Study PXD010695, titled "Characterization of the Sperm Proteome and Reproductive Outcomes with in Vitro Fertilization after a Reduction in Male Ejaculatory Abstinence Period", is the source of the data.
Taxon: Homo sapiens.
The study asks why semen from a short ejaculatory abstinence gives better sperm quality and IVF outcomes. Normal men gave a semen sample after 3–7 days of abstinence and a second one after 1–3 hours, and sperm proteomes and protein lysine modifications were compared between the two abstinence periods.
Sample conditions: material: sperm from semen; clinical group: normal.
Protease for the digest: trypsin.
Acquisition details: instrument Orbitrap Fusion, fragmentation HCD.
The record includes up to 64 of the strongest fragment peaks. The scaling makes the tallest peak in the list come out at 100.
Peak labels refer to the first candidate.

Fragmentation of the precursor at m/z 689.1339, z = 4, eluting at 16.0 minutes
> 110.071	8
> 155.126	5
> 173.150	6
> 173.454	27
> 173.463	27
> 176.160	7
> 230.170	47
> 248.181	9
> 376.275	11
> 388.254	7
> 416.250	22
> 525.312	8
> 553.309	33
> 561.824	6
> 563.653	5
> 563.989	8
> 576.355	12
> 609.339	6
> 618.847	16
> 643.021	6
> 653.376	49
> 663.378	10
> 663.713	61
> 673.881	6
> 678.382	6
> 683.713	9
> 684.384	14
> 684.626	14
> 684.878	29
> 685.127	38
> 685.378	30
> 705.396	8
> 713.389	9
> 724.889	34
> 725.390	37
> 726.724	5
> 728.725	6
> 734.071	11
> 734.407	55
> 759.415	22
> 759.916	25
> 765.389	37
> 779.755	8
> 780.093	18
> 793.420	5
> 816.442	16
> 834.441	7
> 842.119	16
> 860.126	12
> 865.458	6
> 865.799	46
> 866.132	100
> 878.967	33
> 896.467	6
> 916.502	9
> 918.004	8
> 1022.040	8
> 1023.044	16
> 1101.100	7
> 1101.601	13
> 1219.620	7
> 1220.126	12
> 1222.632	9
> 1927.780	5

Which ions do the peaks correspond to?
376.275 is y1; 576.355 is y3; 705.396 is y4; 834.441 is y5; 653.376 is y7²⁺; 759.415 is y9²⁺; 816.442 is y10²⁺; 663.713 is y11³⁺; 1101.100 is y13²⁺; 734.407 is y13³⁺; 780.093 is y14³⁺; 416.250 is b1; 553.309 is b2; 765.389 is b4; 561.824 is b5²⁺; 618.847 is b6²⁺; 724.889 is b8²⁺; 683.713 is b11³⁺; 726.724 is b12³⁺; 793.420 is b14³⁺; 388.254 is a1; 525.312 is a2; 684.626 is p-H2O⁴⁺; 684.878 is p-NH3⁴⁺; 684.384 is PDK[+229.1629]N internal; 896.467 is PDK[+229.1629]NPD internal; 110.071 is imm H; 230.170 is intact tag; 685.127 is p-NH3⁴⁺+i; 685.378 is p-NH3⁴⁺+2i; 725.390 is b8²⁺+i; 759.916 is y9²⁺+i; 1101.601 is y13²⁺+i

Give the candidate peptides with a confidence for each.
[+229.1629]-WHPDK[+229.1629]NPDNK[+229.1629]EEAEK[+229.1629] (secure)

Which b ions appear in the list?
b1, b2, b4, b5, b6, b8, b11, b12 and b14.